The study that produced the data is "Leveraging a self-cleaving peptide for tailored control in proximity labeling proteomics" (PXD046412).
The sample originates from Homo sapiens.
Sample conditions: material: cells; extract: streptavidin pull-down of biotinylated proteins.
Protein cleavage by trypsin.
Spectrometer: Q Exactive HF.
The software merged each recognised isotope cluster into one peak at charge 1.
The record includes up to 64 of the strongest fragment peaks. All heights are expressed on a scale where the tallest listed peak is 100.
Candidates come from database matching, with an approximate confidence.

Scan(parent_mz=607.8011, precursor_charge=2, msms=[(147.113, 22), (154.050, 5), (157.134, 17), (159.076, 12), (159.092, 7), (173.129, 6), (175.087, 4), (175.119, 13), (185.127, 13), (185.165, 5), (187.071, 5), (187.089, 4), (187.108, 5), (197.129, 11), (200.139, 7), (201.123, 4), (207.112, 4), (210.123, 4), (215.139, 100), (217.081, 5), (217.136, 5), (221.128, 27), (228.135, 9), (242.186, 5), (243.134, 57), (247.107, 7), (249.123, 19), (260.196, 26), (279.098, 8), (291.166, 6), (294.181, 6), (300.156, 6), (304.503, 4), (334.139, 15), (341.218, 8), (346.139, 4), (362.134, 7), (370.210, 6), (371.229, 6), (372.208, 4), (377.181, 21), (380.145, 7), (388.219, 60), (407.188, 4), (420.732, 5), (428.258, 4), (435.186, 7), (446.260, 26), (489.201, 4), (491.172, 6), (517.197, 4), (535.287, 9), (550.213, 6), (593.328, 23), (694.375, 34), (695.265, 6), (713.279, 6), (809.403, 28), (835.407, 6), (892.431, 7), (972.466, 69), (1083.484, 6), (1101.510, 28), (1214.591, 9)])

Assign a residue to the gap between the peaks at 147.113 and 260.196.
Subtraction gives 113.083, which matches the residue mass of leucine or isoleucine (L/I) (113.084).

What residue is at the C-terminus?
Lysine, K.

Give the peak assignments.
147.113 [y1 +K]; 260.196 [y2 +L]; 446.260 [y4 +GE]; 593.328 [y5 +F]; 694.375 [y6 +T]; 809.403 [y7 +D]; 972.466 [y8 +Y]; 1101.510 [y9 +E]; 243.134 [b2 +IE]; 242.186 [y2-H2O]; 371.229 [y3-H2O]; 372.208 [y3-NH3]; 215.139 [a2]; 1214.591 [parent]; 159.076 [internal-GE-CO]; 187.071 [internal-GE]; 217.081 [internal-DT]; 221.128 [internal-TF-CO]; 249.123 [internal-TF]; 279.098 [internal-YD]; 300.156 [internal-GEL]; 334.139 [internal-FGE]; 362.134 [internal-YDT-H2O]; 380.145 [internal-YDT]; 435.186 [internal-TFGE]

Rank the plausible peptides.
IEYDTFGELK, probability 0.99

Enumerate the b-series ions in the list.
b2.